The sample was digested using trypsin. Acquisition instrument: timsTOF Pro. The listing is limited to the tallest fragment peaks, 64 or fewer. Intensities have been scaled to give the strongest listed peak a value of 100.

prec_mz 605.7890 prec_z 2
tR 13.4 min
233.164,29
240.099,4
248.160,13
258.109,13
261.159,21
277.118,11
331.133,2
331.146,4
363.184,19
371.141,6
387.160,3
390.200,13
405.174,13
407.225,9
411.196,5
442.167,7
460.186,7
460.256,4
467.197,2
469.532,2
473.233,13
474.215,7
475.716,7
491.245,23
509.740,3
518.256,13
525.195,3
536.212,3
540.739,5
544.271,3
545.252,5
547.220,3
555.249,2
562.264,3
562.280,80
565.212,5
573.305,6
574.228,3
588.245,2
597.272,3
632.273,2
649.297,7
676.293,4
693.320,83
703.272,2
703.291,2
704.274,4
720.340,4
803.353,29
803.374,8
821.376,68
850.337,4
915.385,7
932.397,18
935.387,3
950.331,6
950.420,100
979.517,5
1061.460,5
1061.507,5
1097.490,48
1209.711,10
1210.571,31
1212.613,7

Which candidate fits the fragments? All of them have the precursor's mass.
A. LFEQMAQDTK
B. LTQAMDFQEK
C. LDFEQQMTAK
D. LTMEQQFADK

Answer: A

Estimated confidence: 0.99
What each peak is:
233.164 → a(2)
240.099 → internal EQ-18
248.160 → y(2)
258.109 → internal EQ
261.159 → b(2)
277.118 → internal FE
363.184 → y(3)
390.200 → b(3)
405.174 → internal FEQ
411.196 → y(7)^2
460.186 → internal EQMA
467.197 → y(8)-17^2
473.233 → y(4)-18
474.215 → y(4)-17
475.716 → y(8)^2
491.245 → y(4)
518.256 → b(4)
536.212 → internal FEQM
540.739 → y(9)-17^2
544.271 → y(5)-18
545.252 → y(5)-17
562.280 → y(5)
597.272 → precursor-17^2
632.273 → b(5)-17
649.297 → b(5)
676.293 → y(6)-17
693.320 → y(6)
720.340 → b(6)
803.374 → y(7)-18
821.376 → y(7)
932.397 → y(8)-18
950.420 → y(8)
1097.490 → y(9)
1210.571 → precursor